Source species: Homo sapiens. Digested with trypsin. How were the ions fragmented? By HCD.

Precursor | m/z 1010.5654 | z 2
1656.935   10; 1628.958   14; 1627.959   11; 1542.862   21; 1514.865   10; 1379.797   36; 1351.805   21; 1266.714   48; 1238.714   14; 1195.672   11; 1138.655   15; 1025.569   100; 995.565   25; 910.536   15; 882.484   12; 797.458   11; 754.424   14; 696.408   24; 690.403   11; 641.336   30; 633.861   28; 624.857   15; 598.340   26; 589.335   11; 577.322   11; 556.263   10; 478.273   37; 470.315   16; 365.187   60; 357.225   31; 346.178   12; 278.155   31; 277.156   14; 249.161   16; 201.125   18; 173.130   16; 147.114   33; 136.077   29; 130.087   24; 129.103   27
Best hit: SIRLPETIDLGALYLSMK (confidence 99%)
Calculated monoisotopic mass: 2019.1074 Da | Cleavages seen: 15 of 17 | Protein match: Pleckstrin (PLEK, P08567) | Organism: Homo sapiens | Order not shown by the fragments: S1-I2, P5-E6
Explained peaks:
1656.935   10 n/a; 1628.958   14 n/a; 1627.959   11 n/a; 1542.862   21 b(14); 1514.865   10 a(14); 1379.797   36 b(13); 1351.805   21 a(13); 1266.714   48 b(12); 1238.714   14 a(12); 1195.672   11 b(11); 1138.655   15 b(10); 1025.569   100 b(9); 995.565   25 y(9); 910.536   15 b(8); 882.484   12 y(8); 797.458   11 b(7); 754.424   14 y(6); 696.408   24 b(6); 690.403   11 b(13) 2+; 641.336   30 y(5); 633.861   28 b(12) 2+; 624.857   15 b(12)-H2O 2+; 598.340   26 b(11) 2+; 589.335   11 b(11)-H2O 2+; 577.322   11 n/a; 556.263   10 PETID internal; 478.273   37 y(4); 470.315   16 b(4); 365.187   60 y(3); 357.225   31 b(3); 346.178   12 n/a; 278.155   31 y(2); 277.156   14 LY internal; 249.161   16 LY-CO internal; 201.125   18 b(2); 173.130   16 a(2); 147.114   33 y(1); 136.077   29 immonium Y; 130.087   24 y(1)-NH3; 129.103   27 y(1)-H2O